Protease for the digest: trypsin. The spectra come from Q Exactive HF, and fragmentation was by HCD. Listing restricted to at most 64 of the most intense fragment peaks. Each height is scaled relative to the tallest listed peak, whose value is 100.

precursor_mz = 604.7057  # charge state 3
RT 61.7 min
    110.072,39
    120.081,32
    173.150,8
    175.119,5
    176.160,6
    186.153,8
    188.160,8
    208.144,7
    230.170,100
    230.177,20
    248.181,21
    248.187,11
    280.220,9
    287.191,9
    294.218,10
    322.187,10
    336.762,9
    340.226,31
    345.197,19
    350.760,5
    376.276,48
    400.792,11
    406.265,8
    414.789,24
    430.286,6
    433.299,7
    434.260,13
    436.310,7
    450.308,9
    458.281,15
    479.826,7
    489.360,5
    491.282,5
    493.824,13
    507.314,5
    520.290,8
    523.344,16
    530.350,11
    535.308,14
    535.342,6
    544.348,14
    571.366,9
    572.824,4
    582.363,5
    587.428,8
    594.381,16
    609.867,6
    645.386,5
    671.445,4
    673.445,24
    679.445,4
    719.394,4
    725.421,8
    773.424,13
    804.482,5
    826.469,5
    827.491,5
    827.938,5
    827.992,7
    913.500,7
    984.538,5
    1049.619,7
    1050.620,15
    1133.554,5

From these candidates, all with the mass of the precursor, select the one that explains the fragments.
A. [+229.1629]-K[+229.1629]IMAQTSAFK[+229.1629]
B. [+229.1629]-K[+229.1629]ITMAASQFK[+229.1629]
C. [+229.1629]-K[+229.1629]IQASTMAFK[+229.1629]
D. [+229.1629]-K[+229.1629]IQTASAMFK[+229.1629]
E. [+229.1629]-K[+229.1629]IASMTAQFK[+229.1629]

C, namely [+229.1629]-K[+229.1629]IQASTMAFK[+229.1629]. Matched b and y ions: 9 for A, 6 for B, 16 for C, 10 for D and 6 for E.

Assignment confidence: confident
Labelled peaks: 120.081 = imm F, 230.170 = cleaved tag, 294.218 = b1 2+, 350.760 = b2 2+, 376.276 = y1, 414.789 = b3 2+, 450.308 = b4 2+, 493.824 = b5 2+, 523.344 = y2, 535.342 = b6-H2O 2+, 544.348 = b6 2+, 587.428 = b1, 594.381 = y3, 609.867 = b7 2+, 645.386 = b8 2+, 725.421 = y4, 826.469 = y5, 913.500 = y6, 984.538 = y7